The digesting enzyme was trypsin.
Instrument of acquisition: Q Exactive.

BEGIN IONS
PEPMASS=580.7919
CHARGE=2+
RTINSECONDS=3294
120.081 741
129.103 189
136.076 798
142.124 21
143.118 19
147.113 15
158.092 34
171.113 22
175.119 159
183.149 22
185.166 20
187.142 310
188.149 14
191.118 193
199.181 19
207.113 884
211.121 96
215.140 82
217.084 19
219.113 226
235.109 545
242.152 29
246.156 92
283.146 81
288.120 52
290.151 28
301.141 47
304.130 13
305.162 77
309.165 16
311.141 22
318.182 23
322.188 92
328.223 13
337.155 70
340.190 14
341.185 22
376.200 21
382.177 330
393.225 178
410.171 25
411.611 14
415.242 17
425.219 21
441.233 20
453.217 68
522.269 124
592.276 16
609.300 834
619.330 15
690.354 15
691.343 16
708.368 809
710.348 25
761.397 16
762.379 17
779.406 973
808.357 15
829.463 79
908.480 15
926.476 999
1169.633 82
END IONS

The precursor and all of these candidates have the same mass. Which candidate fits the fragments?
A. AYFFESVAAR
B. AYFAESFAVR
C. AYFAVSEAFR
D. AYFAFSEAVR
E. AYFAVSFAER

AYFAVSEAFR, choice C. Matched b and y fragment ions: 6 for A, 7 for B, 11 for C, 7 for D and 9 for E.

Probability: 99%
Fragment matches: y8 926.476, y7 779.406, a2 207.113, y5 609.300, y6 708.368, immonium Y 136.076, immonium F 120.081, b2 235.109, b3 382.177, int. FA 219.113, int. FA-CO 191.118, y3 393.225, y1 175.119, y4 522.269, y2 322.188, int. YF-CO 283.146, y2-NH3 305.162, b4 453.217, int. SEA 288.120, y1-NH3 158.092, int. FAV 318.182, int. AV 171.113, int. YF 311.141, a4 425.219, y3-NH3 376.200, int. AV-CO 143.118, int. SE 217.084, y7-NH3 762.379, y6-NH3 691.343, y5-NH3 592.276, y7-H2O 761.397, y6-H2O 690.354